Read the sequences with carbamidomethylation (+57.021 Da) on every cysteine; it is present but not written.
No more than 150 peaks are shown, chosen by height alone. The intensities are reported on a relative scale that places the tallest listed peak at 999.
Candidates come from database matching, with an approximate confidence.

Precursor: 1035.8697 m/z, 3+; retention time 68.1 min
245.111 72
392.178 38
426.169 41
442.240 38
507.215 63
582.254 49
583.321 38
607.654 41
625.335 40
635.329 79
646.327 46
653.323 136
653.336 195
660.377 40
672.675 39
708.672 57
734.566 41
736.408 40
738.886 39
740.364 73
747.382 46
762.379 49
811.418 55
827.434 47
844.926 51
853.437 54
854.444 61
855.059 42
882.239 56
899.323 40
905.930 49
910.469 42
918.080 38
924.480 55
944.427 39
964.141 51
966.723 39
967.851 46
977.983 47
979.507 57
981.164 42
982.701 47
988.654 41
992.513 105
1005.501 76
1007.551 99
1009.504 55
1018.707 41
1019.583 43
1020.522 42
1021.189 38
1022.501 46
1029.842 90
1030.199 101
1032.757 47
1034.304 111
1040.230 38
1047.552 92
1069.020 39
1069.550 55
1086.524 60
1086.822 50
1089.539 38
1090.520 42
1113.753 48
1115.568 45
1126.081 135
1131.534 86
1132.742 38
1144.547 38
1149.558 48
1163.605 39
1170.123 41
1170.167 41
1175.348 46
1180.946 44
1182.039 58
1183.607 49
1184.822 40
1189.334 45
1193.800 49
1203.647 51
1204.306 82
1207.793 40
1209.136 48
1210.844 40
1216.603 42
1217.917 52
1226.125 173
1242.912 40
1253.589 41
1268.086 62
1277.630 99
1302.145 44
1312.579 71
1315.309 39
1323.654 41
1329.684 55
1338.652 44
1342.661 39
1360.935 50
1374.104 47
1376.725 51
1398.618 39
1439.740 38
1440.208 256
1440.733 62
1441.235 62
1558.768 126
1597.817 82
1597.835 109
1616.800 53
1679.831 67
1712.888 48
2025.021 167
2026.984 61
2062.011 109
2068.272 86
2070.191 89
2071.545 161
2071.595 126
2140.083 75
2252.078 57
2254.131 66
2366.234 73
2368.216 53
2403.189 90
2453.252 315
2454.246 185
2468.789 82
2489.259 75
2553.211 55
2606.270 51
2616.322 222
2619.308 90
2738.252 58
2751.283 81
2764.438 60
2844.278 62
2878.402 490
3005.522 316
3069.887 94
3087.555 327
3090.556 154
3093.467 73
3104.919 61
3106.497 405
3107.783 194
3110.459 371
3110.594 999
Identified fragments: 1007.551 y9, 635.329 y11^2+ +FD, 1597.817 y14 +QSL, 977.983 y17^2+ +ELD, 2366.234 y21, 1183.607 y21^2+, 2453.252 y22 +S, 2616.322 y23 +Y, 2878.402 y25 +DF, 653.323 b5, 740.364 b6 +S, 853.437 b7 +L, 992.513 b17^2+, 1163.605 b20^2+ +DKV, 2489.259 b21 +Y, 762.379 y7-H2O, 1376.725 b12-NH3, 910.469 b16-NH3^2+, 625.335 a5, 1029.842 parent-H2O^3+, 1030.199 parent-NH3^3+, 2454.246 y22 isotope
First choice: VKDFYSLNLAELDQSLFDKVYGEGNIK - 0.90
Elemental formula: C142H217N33O45
Precursor mass error: +5.4 ppm
Source protein: Trigger factor (D1631_06480, A0A3M7LB21)
Protein positions: 245-271
Species: Chryseobacterium nematophagum

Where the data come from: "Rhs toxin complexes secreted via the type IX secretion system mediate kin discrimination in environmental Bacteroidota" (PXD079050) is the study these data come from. The biological source of the sample is Chryseobacterium nematophagum. Sample details: material: culture supernatant (secreted proteins); time: overnight culture; extract: TCA precipitation. Protease used: trypsin. Which instrument? timsTOF HT.